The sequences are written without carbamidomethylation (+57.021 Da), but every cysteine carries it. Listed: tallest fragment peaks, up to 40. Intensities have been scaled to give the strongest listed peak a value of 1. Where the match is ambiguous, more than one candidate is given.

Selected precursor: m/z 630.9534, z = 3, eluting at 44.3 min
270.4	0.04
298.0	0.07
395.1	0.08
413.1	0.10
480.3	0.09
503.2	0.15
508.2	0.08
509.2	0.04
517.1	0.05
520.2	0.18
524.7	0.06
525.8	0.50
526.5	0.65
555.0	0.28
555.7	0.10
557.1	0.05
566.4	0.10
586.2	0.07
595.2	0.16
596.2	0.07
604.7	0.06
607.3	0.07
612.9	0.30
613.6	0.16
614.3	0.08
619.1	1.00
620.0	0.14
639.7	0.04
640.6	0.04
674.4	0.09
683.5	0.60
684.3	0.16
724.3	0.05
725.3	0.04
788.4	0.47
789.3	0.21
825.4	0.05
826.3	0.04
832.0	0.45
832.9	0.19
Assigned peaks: y5 = 595.2; y6 +E = 724.3; y7 +T = 825.4; y12^2 = 683.5; y14^2 +PL = 788.4; y15^2 +S = 832.0; y15^3 = 555.0; b4 = 413.1; y12-H2O^2 = 674.4; b4-H2O = 395.1; b5-H2O = 508.2; b10-H2O^2 = 524.7
Top candidate: EVSPLSSHQTTECSNSK
Probability correct: 99%
Matched intensity: 35%
Backbone bonds with an ion: 7 of 16
Taxon: Homo sapiens
Measured neutral mass: 1889.838 Da
Residues whose order the peaks leave open: E1-V2, S6-T10, C13-K17

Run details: The sample was taken from Homo sapiens. The sample: strain: CAL-51; material: cell lysate immunoprecipitate; health: breast carcinoma; treatment: control IgG; extract: SDS-PAGE gel band above 170 kDa. The peptides result from digestion with trypsin. Data acquired on LTQ Orbitrap Elite. Fragments were measured at unit resolution, so match them within 0.5 m/z.